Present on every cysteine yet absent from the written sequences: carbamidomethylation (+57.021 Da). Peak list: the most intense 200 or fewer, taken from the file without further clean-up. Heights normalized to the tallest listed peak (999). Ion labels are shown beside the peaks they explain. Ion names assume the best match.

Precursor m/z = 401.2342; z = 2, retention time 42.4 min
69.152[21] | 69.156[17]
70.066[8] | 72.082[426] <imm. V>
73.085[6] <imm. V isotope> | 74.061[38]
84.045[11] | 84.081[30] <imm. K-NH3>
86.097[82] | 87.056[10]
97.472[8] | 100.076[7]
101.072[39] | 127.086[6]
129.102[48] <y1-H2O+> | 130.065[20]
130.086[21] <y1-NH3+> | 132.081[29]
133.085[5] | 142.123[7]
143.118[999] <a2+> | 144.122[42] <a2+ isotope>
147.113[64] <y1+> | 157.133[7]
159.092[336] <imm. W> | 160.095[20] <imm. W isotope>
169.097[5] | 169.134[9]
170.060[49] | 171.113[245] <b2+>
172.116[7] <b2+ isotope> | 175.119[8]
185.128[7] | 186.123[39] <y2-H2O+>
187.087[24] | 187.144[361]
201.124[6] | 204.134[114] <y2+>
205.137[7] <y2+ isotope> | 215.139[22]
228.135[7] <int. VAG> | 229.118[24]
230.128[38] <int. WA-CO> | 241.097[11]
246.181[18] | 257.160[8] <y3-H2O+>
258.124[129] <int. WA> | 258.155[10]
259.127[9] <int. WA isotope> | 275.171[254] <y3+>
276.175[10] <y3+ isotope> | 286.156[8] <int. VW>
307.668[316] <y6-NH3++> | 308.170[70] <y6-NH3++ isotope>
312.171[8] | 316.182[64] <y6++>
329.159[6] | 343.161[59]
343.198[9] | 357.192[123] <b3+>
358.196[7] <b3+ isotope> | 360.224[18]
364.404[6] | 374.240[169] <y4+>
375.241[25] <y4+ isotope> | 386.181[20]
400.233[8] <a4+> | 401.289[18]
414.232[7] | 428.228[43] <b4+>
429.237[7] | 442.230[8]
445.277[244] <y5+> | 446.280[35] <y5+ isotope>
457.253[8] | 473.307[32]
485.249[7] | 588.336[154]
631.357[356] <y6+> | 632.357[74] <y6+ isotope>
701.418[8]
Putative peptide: AVWAVAGK 99%
Monoisotopic mass: 800.4545 Da | Bond coverage: 6 of 7 | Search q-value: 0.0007 | Observed mass: 800.454 Da | Order taken from the database: A1-V2

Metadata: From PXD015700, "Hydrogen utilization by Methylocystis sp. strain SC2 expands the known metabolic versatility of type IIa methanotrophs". Species: Methylocystis hydrogenophila. Experimental condition: strain: SC2; material: cells. Protease: trypsin. Spectra from Q Exactive.